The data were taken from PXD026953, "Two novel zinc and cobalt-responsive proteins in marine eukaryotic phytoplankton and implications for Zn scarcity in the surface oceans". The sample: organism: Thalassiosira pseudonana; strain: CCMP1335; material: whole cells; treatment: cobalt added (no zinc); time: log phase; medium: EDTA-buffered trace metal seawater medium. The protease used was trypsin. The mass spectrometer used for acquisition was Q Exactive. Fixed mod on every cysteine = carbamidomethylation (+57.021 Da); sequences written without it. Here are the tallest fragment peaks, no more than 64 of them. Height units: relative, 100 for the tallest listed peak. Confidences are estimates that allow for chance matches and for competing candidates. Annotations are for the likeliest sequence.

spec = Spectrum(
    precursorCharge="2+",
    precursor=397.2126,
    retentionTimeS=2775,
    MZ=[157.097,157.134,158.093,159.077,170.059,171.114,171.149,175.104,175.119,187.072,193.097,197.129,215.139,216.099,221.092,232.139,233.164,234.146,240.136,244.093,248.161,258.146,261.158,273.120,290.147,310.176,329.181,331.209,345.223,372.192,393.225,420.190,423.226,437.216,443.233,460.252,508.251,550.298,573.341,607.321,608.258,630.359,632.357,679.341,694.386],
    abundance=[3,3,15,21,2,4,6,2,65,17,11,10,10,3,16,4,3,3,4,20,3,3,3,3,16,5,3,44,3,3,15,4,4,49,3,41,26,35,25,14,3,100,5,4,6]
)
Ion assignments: 157.097 is internal GV, 158.093 is y1-NH3, 159.077 is internal EG-CO, 171.114 is internal GL, 175.119 is y1, 187.072 is internal EG, 193.097 is a2, 221.092 is b2, 331.209 is y3, 460.252 is y4, 573.341 is y5, 630.359 is y6
Best match: YGLEGVR (high, 99%)
PTMs: none
Precursor error: -3.0 ppm
Explained intensity: 56%
Backbone bonds with an ion: 5 of 6
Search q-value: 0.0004
Protein match: J domain-containing protein (THAPSDRAFT_40894, B8C522)
Residues: 70-76
Observed mass: 792.411 Da
Stretches of unproven order: G5-V6